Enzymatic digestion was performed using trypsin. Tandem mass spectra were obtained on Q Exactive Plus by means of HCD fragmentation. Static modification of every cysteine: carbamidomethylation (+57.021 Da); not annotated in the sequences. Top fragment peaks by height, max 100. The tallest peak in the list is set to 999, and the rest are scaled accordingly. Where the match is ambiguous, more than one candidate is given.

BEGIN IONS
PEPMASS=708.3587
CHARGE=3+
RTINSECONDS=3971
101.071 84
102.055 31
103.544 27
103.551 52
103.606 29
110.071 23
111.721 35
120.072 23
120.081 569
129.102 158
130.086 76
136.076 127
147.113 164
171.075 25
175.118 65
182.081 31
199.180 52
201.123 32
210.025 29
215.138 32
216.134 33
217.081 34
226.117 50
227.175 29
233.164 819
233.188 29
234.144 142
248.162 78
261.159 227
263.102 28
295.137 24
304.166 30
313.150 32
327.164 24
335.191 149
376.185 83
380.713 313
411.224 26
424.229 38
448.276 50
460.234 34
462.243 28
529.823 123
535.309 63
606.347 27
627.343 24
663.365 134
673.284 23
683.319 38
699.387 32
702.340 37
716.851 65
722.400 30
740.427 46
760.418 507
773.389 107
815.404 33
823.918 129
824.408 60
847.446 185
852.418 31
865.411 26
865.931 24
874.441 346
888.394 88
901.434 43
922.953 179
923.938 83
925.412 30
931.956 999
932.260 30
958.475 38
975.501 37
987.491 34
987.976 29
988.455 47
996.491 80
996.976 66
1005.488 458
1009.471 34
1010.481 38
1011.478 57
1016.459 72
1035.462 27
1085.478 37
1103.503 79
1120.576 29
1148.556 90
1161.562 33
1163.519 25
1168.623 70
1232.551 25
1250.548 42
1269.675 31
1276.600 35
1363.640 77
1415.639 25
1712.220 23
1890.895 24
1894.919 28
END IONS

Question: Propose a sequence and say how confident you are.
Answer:
- IFDTTLRDGEQSPGASLTSK (99%)

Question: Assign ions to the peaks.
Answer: [(101.071, "immonium Q"), (102.055, "immonium E"), (120.081, "immonium F"), (129.102, "y1-H2O"), (130.086, "y1-NH3"), (147.113, "y1"), (201.123, "int(SL)"), (215.138, "int(TL)"), (216.134, "y2-H2O"), (217.081, "int(DT)"), (226.117, "int(PGA)"), (233.164, "a2"), (234.144, "y2"), (261.159, "b2"), (263.102, "int(FD)"), (295.137, "int(QSP-H2O)"), (313.150, "int(QSP)"), (335.191, "y3"), (376.185, "b3"), (380.713, "y8^2"), (448.276, "y4"), (535.309, "y5"), (606.347, "y6"), (663.365, "y7"), (716.851, "y14^2"), (760.418, "y8"), (773.389, "y15^2"), (815.404, "y16-NH3^2"), (823.918, "y16^2"), (847.446, "y9"), (865.931, "y17-NH3^2"), (874.441, "y17^2"), (922.953, "y18-H2O^2"), (931.956, "y18^2"), (958.475, "y10-NH3"), (975.501, "y10"), (996.491, "y19-H2O^2"), (996.976, "y19-NH3^2"), (1005.488, "y19^2"), (1148.556, "b10"), (1161.562, "y12"), (1276.600, "b11"), (1363.640, "b12")]

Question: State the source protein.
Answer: 2-isopropylmalate synthase (AXG93_1200s1730, A0A176WL07), residues 101 to 120.

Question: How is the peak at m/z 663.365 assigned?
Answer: The peak at m/z 663.365 belongs to y7, i.e. the last 7 residues (GASLTSK), charge 1+.

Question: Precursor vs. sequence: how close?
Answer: The deviation from the calculated m/z of 708.3587 is 0.0 ppm.